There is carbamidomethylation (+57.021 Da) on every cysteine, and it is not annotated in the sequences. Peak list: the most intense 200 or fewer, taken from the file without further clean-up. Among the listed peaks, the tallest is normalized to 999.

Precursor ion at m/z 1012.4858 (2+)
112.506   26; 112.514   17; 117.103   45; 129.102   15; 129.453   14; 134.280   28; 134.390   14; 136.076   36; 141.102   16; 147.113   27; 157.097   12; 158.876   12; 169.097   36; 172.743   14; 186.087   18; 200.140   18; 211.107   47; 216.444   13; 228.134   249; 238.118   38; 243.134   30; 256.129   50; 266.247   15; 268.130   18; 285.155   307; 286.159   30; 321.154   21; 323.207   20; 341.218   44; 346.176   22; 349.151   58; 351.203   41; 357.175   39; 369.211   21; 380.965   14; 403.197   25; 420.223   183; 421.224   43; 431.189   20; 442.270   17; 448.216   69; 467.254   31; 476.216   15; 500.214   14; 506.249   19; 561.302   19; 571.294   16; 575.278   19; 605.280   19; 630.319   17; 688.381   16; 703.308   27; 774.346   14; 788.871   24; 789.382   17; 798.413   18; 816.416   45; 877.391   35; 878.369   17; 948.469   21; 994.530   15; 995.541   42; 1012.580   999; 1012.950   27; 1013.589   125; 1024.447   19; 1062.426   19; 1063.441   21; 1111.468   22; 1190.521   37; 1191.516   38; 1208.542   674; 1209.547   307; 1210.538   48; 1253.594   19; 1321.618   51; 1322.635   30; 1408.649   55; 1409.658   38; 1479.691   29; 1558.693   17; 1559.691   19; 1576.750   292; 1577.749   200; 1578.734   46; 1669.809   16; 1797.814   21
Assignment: VQGYPASIPSFNQETEEK
Assignment confidence: very high, 99%
Competing matches: -
Modifications: none
Molecular formula: C89H134N22O32
Precursor error: +1.8 ppm
Intensity explained: 60%
Residues the ladder does not order: V1-Q2, N12-E14, T15-E17
Fragment assignments: 147.11 = y1; 506.25 = y4; 877.39 = y7; 1024.45 = y8; 1111.47 = y9; 1208.54 = y10; 1321.62 = y11; 1408.65 = y12; 1479.69 = y13; 1576.75 = y14; 788.87 = y14^2+; 228.13 = b2; 285.16 = b3; 448.22 = b4; 816.42 = b8; 129.10 = y1-H2O; 1190.52 = y10-H2O; 1191.52 = y10-NH3; 1559.69 = y14-NH3; 211.11 = b2-NH3; 268.13 = b3-NH3; 431.19 = b4-NH3; 798.41 = b8-H2O; 200.14 = a2; 420.22 = a4; 141.10 = internal PA-CO; 169.10 = internal PA; 186.09 = internal QG; 238.12 = internal PAS-H2O; 256.13 = internal PAS; 349.15 = internal QGY; 369.21 = internal PASI; 703.31 = internal PSFNQE; 136.08 = imm Y; 286.16 = b3 13C; 421.22 = a4 13C; 1209.55 = y10 13C; 1409.66 = y12 13C; 1577.75 = y14 13C

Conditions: Digestion: trypsin. Fragmentation was carried out by HCD.